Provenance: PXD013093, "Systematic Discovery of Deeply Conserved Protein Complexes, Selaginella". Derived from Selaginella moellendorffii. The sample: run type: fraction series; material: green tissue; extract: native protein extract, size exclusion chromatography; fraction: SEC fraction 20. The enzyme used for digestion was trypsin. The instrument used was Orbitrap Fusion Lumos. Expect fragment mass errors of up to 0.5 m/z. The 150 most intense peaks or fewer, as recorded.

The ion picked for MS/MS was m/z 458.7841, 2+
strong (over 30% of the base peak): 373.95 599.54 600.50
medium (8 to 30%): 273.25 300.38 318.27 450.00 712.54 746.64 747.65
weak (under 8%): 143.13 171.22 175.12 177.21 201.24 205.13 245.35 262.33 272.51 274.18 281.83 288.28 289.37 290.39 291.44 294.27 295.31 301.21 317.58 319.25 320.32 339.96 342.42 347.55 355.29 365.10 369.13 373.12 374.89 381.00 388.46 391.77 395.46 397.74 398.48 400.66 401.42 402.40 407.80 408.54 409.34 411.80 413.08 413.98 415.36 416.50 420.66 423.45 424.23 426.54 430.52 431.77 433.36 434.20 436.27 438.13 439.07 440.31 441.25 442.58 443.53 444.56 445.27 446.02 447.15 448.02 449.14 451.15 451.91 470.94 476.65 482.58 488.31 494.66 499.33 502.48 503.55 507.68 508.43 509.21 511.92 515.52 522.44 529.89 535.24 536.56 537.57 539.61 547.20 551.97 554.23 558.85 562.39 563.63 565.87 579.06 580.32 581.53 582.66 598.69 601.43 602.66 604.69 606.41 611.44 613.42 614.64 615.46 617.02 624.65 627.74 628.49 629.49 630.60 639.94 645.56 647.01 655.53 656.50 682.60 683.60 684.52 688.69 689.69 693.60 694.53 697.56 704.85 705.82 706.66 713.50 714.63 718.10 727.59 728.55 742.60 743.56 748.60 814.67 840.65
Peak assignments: 171.22 [b2], 300.38 [b3-H2O or y5++], 318.27 [b3], 373.95 [y6++], 401.42 [y3], 402.40 [y3 13C], 450.00 [p-H2O++], 502.48 [y4], 503.55 [y4 13C], 599.54 [y5], 600.50 [y5 13C], 742.60 [b7], 743.56 [b7 13C], 746.64 [y6], 747.65 [y6 13C]
Candidate peptides: {"GLFPTLLR": "very high"}
Calculated mass: 915.5542 Da
Mass error: -0.6 ppm
Matched intensity: 66%
Backbone bonds with an ion: 5 of 7
Stretches of unproven order: G1-L2